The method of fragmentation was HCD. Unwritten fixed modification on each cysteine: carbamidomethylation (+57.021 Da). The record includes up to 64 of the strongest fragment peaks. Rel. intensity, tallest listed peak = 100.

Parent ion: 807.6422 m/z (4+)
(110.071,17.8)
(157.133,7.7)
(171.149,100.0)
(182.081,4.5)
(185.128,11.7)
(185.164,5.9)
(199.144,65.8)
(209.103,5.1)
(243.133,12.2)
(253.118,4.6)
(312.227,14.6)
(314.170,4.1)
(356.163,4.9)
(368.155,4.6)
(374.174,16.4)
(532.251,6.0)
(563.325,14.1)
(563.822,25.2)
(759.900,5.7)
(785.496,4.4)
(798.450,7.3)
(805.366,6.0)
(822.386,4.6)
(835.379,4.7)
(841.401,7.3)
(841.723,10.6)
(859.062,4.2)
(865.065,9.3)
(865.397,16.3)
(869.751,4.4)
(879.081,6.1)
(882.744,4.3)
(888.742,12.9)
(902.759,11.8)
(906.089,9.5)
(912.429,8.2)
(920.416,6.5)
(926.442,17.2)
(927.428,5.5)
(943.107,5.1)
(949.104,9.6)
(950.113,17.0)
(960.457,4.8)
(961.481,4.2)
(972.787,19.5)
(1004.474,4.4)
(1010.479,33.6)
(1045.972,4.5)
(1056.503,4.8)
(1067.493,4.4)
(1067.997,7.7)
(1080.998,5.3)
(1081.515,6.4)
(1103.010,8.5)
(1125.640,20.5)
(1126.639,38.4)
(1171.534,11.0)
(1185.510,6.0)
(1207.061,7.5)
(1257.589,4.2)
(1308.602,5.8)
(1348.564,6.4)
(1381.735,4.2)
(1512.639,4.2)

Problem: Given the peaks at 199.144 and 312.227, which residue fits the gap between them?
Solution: gap=113.083; residue=leucine or isoleucine (L/I); residue mass=113.084

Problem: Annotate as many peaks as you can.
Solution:
| m/z | ion |
|---|---|
| 110.071 | Imm-H |
| 157.133 | int. LA-CO |
| 171.149 | a2 |
| 182.081 | y1 |
| 185.128 | int. LA |
| 199.144 | b2 |
| 209.103 | int. AH |
| 253.118 | y2 |
| 312.227 | b3 |
| 314.170 | int. LAE |
| 532.251 | y5 |
| 805.366 | y7 |
| 906.089 | y24^3 |
| 949.104 | y25^3 |
| 972.787 | y26^3 |
| 1010.479 | y27^3 |
| 1067.493 | y18^2 |
| 1067.997 | y18^2+i |
| 1103.010 | y19^2 |
| 1171.534 | y20^2 |
| 1185.510 | y10 |
| 1207.061 | y21^2 |
| 1257.589 | y22^2 |
| 1348.564 | y11 |

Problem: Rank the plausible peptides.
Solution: VVLAETTTAHATLTGLHYYHQDWSHAAAY [99%]

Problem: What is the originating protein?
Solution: Dihydropyrimidinase-related protein 5 (DPYSL5, Q9BPU6), residues 266 to 294.

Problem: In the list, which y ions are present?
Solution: y1, y2, y5, y7, y10, y11, y18, y19, y20, y21, y22, y24, y25, y26 and y27.